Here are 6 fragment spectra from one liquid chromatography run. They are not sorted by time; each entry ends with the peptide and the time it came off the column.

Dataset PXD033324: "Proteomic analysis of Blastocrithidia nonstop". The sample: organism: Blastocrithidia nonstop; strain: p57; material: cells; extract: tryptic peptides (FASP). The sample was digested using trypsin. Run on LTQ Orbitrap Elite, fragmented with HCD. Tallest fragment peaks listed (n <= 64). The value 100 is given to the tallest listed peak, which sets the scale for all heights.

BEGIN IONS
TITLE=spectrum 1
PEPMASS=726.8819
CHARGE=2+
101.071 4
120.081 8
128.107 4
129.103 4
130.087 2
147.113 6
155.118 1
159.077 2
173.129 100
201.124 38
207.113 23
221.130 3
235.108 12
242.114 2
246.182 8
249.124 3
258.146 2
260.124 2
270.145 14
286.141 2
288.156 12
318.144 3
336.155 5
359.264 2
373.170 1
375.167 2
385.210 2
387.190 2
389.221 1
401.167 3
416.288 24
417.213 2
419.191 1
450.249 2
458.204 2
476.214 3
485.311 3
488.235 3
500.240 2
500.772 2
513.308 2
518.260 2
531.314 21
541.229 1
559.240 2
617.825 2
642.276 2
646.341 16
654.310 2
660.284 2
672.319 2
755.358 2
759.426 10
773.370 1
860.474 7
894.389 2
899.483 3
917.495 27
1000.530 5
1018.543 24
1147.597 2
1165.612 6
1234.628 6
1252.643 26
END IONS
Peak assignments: 173.129 = a2, 201.124 = b2, 917.495 = y9, 1252.643 = y12, 416.288 = y4, 1018.543 = y10, 207.113 = int(SF-CO), 531.314 = y5, 646.341 = y6, 270.145 = b3-H2O, 288.156 = b3, 235.108 = int(SF), 759.426 = y7, 246.182 = y2, 120.081 = imm F, 860.474 = y8, 147.113 = y1, 1234.628 = y12-H2O, 1165.612 = y11, 336.155 = int(SFT), 1000.530 = y10-H2O, 129.103 = y1-H2O, 899.483 = y9-H2O, 318.144 = int(SFT-H2O), 221.130 = int(FT-CO), 401.167 = int(IDN(deam)G), 249.124 = int(FT), 500.772 = y10-H2O++, 130.087 = y1-NH3, 417.213 = b4-H2O, 242.114 = int(TGT-H2O), 286.141 = int(N(deam)GI), 159.077 = int(TG), 359.264 = y3, 617.825 = y12-H2O++, 387.190 = int(GTID), 1147.597 = y11-H2O, 260.124 = int(TGT), 518.260 = b5-H2O, 450.249 = y9-H2O++, 385.210 = int(N(deam)GIV)
Proposed peptides: {"TVSFTGTIDN(deam)GIVK": "99%"}
Recorded at 66.6 min

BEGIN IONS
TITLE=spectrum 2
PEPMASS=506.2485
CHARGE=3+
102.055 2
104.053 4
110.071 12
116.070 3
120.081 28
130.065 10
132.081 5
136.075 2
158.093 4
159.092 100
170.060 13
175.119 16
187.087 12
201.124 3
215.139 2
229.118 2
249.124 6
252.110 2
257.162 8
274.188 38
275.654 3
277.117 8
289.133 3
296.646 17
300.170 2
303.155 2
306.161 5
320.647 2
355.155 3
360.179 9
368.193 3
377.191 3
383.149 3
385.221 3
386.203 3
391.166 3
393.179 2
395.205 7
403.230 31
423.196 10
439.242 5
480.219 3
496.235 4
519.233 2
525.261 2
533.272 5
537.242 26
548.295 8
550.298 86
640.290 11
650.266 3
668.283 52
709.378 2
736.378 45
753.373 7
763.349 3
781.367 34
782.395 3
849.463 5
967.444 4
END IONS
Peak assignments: 159.092 = imm W, 550.298 = y4, 668.283 = b7, 736.378 = y5, 274.188 = y2, 781.367 = b8, 403.230 = y3, 120.081 = imm F, 537.242 = b6, 175.119 = y1, 110.071 = imm H, 640.290 = a7, 423.196 = b4, 360.179 = y5-NH3++, 277.117 = int(FE), 257.162 = y2-NH3, 395.205 = a4, 753.373 = a8, 249.124 = int(FE-CO), 533.272 = y4-NH3, 849.463 = y6, 967.444 = b9, 158.093 = y1-NH3, 104.053 = imm M, 383.149 = int(HGGM), 275.654 = y4++, 385.221 = y3-H2O, 763.349 = b8-H2O, 650.266 = b7-H2O, 480.219 = b5, 201.124 = int(EV-CO), 386.203 = y3-NH3, 252.110 = int(HGG), 519.233 = b6-H2O, 300.170 = int(LW), 229.118 = int(EV), 102.055 = imm E
Proposed peptides: {"N(deam)GLHGGMLWFEVR": "98%"}
Recorded at 82.3 min

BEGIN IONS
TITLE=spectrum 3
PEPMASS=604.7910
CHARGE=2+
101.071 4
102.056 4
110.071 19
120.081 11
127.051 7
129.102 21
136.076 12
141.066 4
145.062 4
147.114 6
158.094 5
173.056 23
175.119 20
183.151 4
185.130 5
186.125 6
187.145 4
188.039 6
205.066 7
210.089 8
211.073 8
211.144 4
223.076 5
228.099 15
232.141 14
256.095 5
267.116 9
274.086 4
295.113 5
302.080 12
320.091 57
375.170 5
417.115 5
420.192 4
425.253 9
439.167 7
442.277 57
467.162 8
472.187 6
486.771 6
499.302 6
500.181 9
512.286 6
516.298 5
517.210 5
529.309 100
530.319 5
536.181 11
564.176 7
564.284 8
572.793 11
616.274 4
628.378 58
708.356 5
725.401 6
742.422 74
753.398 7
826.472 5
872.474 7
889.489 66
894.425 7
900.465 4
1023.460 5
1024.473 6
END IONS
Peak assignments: 529.309 = y5, 742.422 = y7, 889.489 = y8, 628.378 = y6, 320.091 = b3, 442.277 = y4, 173.056 = b2, 175.119 = y1, 232.141 = y2, 302.080 = b3-H2O, 120.081 = imm F, 572.793 = parent-CH4SO++, 267.116 = int(M(ox)F-CO), 425.253 = y4-NH3, 467.162 = b4, 439.167 = a4, 564.176 = b5-NH3, 205.066 = int(GM(ox)), 512.286 = y5-NH3, 725.401 = y7-NH3, 256.095 = b3-CH4SO, 295.113 = int(M(ox)F), 158.094 = y1-NH3, 145.062 = a2, 211.144 = int(PI), 183.151 = int(PI-CO), 616.274 = b6-CH4SO
Proposed peptides: {"N(deam)GM(ox)FNVSPIGR": "98%"}
Recorded at 63.5 min

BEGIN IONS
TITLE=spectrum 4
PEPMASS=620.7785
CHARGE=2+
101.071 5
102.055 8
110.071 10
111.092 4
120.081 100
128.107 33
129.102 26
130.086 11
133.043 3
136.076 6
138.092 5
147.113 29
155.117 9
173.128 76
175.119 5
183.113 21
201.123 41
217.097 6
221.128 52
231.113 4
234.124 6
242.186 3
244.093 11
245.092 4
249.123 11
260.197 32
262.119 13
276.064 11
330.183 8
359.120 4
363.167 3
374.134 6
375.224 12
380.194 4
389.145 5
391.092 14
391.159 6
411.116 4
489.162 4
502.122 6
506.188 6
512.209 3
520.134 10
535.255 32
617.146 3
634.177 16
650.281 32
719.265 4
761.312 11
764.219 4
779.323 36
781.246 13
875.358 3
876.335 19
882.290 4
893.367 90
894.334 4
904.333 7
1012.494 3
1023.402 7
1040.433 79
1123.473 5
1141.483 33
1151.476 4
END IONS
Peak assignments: 120.081 = imm F, 893.367 = y7, 1040.433 = y8, 173.128 = a2, 221.128 = int(TF-CO), 201.123 = b2, 779.323 = y6, 1141.483 = y9, 535.255 = y4, 260.197 = y2, 650.281 = y5, 147.113 = y1, 129.102 = y1-H2O, 183.113 = b2-H2O, 876.335 = y7-NH3, 391.092 = int(DC(cam)D), 262.119 = int(FN), 375.224 = y3, 249.123 = int(TF), 276.064 = int(DC(cam)), 130.086 = y1-NH3, 761.312 = y6-H2O, 244.093 = int(NE), 520.134 = int(EDC(cam)D), 102.055 = imm E, 330.183 = b3-H2O, 1023.402 = y8-NH3, 506.188 = int(FNED), 234.124 = int(FN-CO), 391.159 = int(FNE), 1123.473 = y9-H2O, 359.120 = int(NED), 231.113 = int(TF-H2O), 363.167 = int(TFN), 133.043 = imm C(cam), 242.186 = y2-H2O, 875.358 = y7-H2O, 512.209 = y8-NH3++
Proposed peptides: {"VTFNEDC(cam)DIK": "99%"}
Recorded at 47.5 min

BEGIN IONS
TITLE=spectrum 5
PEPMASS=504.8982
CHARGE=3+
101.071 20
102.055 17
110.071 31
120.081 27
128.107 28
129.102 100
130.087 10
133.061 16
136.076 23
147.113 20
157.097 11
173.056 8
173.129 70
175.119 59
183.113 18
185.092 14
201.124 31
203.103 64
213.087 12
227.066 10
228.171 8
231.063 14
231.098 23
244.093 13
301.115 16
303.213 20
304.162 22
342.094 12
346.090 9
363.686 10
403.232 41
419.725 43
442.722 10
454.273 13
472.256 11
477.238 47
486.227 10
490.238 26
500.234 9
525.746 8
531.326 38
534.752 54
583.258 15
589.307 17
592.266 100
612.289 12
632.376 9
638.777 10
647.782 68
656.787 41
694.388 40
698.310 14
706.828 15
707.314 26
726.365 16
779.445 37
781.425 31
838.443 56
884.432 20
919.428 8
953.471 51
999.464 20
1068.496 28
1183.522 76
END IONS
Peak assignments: 592.266 = y10++, 1183.522 = y10, 173.129 = a2, 647.782 = y11-H2O++, 203.103 = int(TE-CO), 175.119 = y1, 838.443 = y7, 534.752 = y9++, 953.471 = y8, 477.238 = y8++, 419.725 = y7++, 403.232 = y3, 656.787 = y11++, 694.388 = y5, 531.326 = y4, 781.425 = y6, 201.124 = b2, 1068.496 = y9, 707.314 = y12++, 231.098 = int(TE), 136.076 = imm Y, 304.162 = y2, 183.113 = b2-H2O, 102.055 = imm E, 583.258 = y10-H2O++, 231.063 = int(N(deam)D), 698.310 = y12-H2O++, 213.087 = int(TE-H2O), 346.090 = int(N(deam)DD), 173.056 = int(DG), 228.171 = int(KV), 525.746 = y9-H2O++
Proposed peptides: {"VTEN(deam)DDGSYKVER": "99%"}
Recorded at 33.7 min

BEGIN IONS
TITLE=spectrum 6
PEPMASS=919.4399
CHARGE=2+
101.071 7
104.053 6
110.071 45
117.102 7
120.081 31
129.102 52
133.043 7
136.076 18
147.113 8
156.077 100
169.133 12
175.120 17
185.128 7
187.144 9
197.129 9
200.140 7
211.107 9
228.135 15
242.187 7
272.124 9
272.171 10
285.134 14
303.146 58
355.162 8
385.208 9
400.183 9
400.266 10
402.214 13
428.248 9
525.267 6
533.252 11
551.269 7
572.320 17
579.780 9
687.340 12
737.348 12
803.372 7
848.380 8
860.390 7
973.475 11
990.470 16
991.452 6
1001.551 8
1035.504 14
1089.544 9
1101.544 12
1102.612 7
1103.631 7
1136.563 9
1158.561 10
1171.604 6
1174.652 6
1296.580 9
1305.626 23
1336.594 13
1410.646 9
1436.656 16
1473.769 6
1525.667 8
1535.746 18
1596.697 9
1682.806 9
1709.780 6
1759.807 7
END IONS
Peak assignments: 156.077 = y1, 303.146 = y2, 110.071 = imm H, 120.081 = imm F, 1305.626 = b12, 1535.746 = b14, 1436.656 = b13, 285.134 = y2-H2O, 1035.504 = y9, 402.214 = y3, 737.348 = y6, 1101.544 = b10, 533.252 = y4, 973.475 = b9, 1158.561 = b11, 428.248 = b4, 1410.646 = y12, 1296.580 = y11, 1596.697 = y14, 1136.563 = y10, 579.780 = b11++, 1682.806 = b15, 848.380 = y7-NH3, 1525.667 = y13, 133.043 = imm C(cam), 101.071 = imm Q, 551.269 = b10++, 185.128 = int(LA), 803.372 = b7, 860.390 = b8, 242.187 = b2, 525.267 = b5-NH3, 104.053 = imm M, 1709.780 = y15
Proposed peptides: {"KLADNC(cam)TGLQGFMVFH": "99%"}
Recorded at 73.3 min